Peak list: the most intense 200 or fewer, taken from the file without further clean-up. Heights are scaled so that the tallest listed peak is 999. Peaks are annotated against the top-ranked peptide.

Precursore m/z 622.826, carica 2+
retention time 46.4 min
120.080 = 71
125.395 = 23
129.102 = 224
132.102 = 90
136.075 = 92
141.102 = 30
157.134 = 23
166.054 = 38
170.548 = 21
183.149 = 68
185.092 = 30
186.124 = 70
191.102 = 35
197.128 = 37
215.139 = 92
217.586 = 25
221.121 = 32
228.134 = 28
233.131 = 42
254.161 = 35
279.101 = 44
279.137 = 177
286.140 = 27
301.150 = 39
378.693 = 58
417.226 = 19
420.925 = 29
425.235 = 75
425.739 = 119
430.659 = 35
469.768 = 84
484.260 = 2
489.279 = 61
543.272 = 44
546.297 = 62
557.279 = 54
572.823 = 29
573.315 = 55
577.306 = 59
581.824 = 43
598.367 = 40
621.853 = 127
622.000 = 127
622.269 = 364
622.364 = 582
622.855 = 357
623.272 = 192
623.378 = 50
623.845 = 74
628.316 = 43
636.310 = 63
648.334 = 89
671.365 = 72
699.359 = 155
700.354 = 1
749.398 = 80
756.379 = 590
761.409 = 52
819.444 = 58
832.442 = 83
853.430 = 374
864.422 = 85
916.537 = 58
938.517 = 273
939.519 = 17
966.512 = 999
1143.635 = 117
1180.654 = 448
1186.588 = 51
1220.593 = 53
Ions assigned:
  132.102 y1 +L
  279.137 y2 +M[Oxidation]
  489.279 y4 +PL
  546.297 y5 +G
  254.161 b2 +RP
  628.316 b5 +PNY
  699.359 b6 +A
  756.379 b7 +G
  378.693 b7^2
  853.430 b8 +P
  966.512 b9 +L
  557.279 b10^2 +M[Oxidation]
  215.139 y2-CH4SO
  671.365 a6
  938.517 a9
  136.075 imm(Y)
  939.519 a9 M+1
Leading candidate: RPPNYAGPLM[Oxidation]L, secure
Mods: oxidation on M10 | Formula: C56H89N15O15S | Theoretical neutral mass: 1243.6383 Da | From protein: Dolichyl-diphosphooligosaccharide--protein glycosyltransferase subunit MAGT1 (MAGT1, Q9H0U3) | Position in protein: 182-192 | Organism: Homo sapiens | Precursor neutral mass: 1243.637 Da | Residues whose order the peaks leave open: R1-P2, P3-Y5

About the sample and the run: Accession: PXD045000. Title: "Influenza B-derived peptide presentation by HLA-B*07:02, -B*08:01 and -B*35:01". Taxon: Homo sapiens. Cryomilled cell lysis, HLA-I immunoaffinity purification with W6/32, acid elution, RP-HPLC fractionation pooled into 9 pools, iRT peptides spiked; DDA LC-MS/MS on Q Exactive Plus. These peptides were analyzed without prior protease digestion.